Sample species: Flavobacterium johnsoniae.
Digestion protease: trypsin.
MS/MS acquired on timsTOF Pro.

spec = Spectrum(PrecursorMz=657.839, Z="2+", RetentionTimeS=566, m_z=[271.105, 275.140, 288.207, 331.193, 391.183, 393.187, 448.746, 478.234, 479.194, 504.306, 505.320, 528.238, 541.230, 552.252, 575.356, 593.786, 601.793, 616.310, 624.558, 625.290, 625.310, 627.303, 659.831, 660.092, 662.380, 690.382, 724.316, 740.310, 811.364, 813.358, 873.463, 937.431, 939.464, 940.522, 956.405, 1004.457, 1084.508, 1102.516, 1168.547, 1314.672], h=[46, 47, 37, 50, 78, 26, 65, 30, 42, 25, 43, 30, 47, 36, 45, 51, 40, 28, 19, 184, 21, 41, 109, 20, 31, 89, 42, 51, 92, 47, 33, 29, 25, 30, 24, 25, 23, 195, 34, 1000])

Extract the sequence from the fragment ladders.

Since the precursor at m/z 657.839 has charge 2+, its neutral mass is 1313.663 Da.

With water plus a proton (19.018) as the starting point, the y ladder from the C-terminus reads:
y? 391.183: +372.165 = a gap consistent with W + W
y? 528.238: +137.055 = H
y? 625.290: +97.052 = P
y? 740.310: +115.020 = D
y? 811.364: +71.054 = A
y? 939.464: +128.100 = K
y? 1102.516: +163.052 = Y
From the last y ion to the whole peptide (MH+): 212.15 = perhaps L/I + V (order unknown)

b series | from N-terminus | start H+ (1.007):
b? 575.356: +574.349 = a gap, left open
b? 690.382: +115.026 = D
b? 1168.547: +478.165 = a gap, left open
What remains between the final b ion and the whole peptide (MH+, less water)? 128.11 = K

The complement of y 391.183 lies 244.05 from b 1168.547: perhaps D + E (order unknown)

Combined: <gap 212.15>YKADPH<gap 244.05>K. These steps give only the mass of each gap.

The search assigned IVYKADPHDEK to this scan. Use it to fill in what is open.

212.15 = IV (calculated 212.152)
244.05 = DE (calculated 244.070)
The peptide's calculated mass is 1313.662 Da.

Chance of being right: 99%
Fragment assignments: 391.183 [y3], 528.238 [y4], 575.356 [b5], 625.290 [y5], 690.382 [b6], 740.310 [y6], 811.364 [y7], 939.464 [y8], 1084.508 [y9-H2O], 1102.516 [y9], 1168.547 [b10], 1314.672 [precursor]